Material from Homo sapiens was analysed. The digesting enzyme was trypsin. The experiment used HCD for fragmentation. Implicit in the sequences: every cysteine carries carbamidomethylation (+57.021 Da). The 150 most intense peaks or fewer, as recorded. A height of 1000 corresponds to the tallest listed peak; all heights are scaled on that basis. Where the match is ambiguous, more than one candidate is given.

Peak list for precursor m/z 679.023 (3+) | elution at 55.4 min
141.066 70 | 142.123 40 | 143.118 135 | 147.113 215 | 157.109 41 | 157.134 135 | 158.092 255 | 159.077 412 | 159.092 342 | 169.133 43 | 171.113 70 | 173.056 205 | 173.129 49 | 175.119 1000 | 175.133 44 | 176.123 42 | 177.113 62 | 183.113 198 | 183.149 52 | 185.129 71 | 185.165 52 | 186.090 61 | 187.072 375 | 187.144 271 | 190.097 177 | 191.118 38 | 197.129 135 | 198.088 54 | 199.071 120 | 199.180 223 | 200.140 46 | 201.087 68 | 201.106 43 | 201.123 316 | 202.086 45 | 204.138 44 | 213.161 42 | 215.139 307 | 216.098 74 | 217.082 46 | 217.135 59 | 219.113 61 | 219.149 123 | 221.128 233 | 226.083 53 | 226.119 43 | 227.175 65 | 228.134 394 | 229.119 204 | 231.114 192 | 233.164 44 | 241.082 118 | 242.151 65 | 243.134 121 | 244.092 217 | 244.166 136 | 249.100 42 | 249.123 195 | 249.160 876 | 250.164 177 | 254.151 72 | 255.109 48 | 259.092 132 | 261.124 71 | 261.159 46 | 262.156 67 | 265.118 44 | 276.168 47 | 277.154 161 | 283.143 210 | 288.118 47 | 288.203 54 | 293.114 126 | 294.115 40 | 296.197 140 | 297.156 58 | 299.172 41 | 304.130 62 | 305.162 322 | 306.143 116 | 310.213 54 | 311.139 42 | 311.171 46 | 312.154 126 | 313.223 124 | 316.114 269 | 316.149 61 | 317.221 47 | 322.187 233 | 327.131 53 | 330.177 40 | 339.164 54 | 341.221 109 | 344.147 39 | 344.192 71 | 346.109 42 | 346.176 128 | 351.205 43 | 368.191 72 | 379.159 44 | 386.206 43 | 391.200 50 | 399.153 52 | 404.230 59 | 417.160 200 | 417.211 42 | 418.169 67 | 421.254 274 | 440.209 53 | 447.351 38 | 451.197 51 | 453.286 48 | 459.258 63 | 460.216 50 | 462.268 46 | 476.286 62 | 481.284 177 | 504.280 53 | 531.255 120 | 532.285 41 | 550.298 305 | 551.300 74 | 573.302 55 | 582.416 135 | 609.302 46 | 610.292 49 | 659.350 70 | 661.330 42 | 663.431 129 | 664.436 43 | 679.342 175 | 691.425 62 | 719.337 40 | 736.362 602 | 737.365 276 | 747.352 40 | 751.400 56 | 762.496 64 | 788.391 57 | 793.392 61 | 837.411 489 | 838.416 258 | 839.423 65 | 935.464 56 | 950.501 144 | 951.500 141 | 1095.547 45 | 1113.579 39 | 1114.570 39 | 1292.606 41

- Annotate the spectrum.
  175.12 -> y1+; 322.19 -> y2+; 421.25 -> y3+; 550.30 -> y4+; 736.36 -> y6+; 837.41 -> y7+; 950.50 -> y8+; 277.15 -> b2+; 391.20 -> b4+; 504.28 -> b5+; 157.11 -> y1-H2O+; 158.09 -> y1-NH3+; 305.16 -> y2-NH3+; 404.23 -> y3-NH3+; 532.29 -> y4-H2O+; 661.33 -> y5-H2O+; 719.34 -> y6-NH3+; 1095.55 -> y9-H2O+; 249.16 -> a2+; 476.29 -> a5+; 228.13 -> int IGG; 288.12 -> int TGE; 306.14 -> int SAF; 316.11 -> int GEE; 341.22 -> int IGGL; 417.16 -> int TGEE; 176.12 -> y1+ isotope; 250.16 -> a2+ isotope; 551.30 -> y4+ isotope; 737.37 -> y6+ isotope; 838.42 -> y7+ isotope; 839.42 -> y7+ 2nd isotope; 951.50 -> y8+ isotope

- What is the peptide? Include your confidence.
  YIGGLLSAFYLTGEEVFR, 99%

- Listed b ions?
  b2, b4 and b5.

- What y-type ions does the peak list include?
  y1, y2, y3, y4, y6, y7 and y8.